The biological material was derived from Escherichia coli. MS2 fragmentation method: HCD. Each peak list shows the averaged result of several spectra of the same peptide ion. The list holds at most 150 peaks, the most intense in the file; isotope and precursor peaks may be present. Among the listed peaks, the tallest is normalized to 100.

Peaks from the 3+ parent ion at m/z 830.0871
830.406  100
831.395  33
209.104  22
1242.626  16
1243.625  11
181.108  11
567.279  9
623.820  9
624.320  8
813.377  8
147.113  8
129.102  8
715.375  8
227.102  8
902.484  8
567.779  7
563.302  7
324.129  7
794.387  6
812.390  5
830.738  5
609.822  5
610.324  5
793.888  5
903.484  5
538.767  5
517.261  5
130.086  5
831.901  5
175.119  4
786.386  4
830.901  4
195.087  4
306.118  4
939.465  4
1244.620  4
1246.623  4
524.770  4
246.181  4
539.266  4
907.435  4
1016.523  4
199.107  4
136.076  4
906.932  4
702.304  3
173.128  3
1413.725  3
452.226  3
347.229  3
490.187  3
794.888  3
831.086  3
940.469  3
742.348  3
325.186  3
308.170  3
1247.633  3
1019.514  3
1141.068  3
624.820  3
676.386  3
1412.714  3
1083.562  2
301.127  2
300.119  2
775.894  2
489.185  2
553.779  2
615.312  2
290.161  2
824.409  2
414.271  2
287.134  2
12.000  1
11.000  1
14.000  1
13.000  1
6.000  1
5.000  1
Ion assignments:
147.113  y1
246.181  y2
347.229  y3
563.302  y5
676.386  y6
902.484  y8
1016.523  y9
1242.626  y11
1412.714  y13
209.104  b2
324.129  b3
452.226  b4
939.465  b8
538.767  b9^2
567.279  b10^2
1246.623  b11
623.820  b11^2
793.888  b14^2
906.932  b16^2
129.102  y1-H2O
130.086  y1-NH3
306.118  b3-H2O
615.312  b11-NH3^2
181.108  a2
824.409  parent-NH3^3
1244.620  parent^2
195.087  int HG
199.107  int PE-CO
227.102  int PE
301.127  int YH
308.170  int HGL
325.186  int PNL
136.076  imm(Y)
539.266  b9^2 iso1
567.779  b10^2 iso1
624.320  b11^2 iso1
624.820  b11^2 iso2
794.387  b14^2 iso1
794.888  b14^2 iso2
903.484  y8 iso1
907.435  b16^2 iso1
940.469  b8 iso1
1243.625  y11 iso1
1247.633  b11 iso1
1413.725  y13 iso1
Suggested sequence: HADKPNLYHGLPENPEISETVK
Estimated probability: 0.99
Runners-up: none close
Theoretical neutral mass: 2487.2394 Da
Matched intensity: 51%
From protein: Formate dehydrogenase-O iron-sulfur subunit (fdoH, P0AAJ5)
Location: 230-251
Species: Escherichia coli